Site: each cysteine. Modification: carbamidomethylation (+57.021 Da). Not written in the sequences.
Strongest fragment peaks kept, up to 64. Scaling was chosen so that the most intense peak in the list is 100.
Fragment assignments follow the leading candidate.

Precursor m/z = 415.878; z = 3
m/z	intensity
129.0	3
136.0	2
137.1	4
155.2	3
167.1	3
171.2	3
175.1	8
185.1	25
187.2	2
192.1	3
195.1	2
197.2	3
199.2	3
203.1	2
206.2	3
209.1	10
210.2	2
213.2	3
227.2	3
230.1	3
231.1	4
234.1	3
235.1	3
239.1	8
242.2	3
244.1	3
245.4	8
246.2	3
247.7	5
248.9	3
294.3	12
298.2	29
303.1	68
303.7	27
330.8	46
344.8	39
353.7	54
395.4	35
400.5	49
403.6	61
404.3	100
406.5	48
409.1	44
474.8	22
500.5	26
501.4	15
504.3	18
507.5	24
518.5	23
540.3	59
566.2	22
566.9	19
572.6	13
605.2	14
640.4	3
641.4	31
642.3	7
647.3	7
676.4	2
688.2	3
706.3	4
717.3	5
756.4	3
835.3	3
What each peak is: {"y1": 185.1, "y2": 298.2, "y4": 540.3, "y5": 641.4, "y6": 756.4, "y8++": 504.3, "y9++": 572.6, "b2": 239.1, "b5": 605.2, "b5++": 303.1, "b6": 706.3, "b6++": 353.7, "b7": 835.3, "b8++": 474.8, "y1-H2O": 167.1, "b5-H2O++": 294.3, "b6-H2O": 688.2, "b6-H2O++": 344.8, "y5 isotope": 642.3}
Assignment: THHNDTELIR[Label:13C(6)15N(4)]
Assignment confidence: 0.99
Close rivals: none close
Modifications: a heavy SILAC label on R10 | Chemical formula: C45[13C]6H82N14[15N]4O18 | Monoisotopic mass: 1244.6137 Da | Cleavages seen: 8 of 9 | Protein match: GMP synthase [glutamine-hydrolyzing] (GMPS, P49915) | Position in protein: 390-399 | Taxon: Homo sapiens | Precursor neutral mass: 1244.612 Da

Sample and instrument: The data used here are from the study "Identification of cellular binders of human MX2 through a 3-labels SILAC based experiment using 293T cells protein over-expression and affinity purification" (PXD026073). The sample was prepared from Homo sapiens. The study searches for cellular proteins that bind the interferon-induced antiviral protein MX2 in human 293T cells. Tagged MX2, MX1, the MX2 R11-13A mutant, GFP or GFP fused to the MX2 amino-terminal domain, or empty vector were over-expressed in cells labelled by 3-plex SILAC, affinity purified, pooled and compared by binding protein ratios. Sample details: strain: 293T; material: cell lysate; extract: streptavidin affinity purification. Peptides were produced with trypsin as the protease. MS/MS acquired on LTQ Orbitrap Velos. Expect fragment mass errors of up to 0.5 m/z.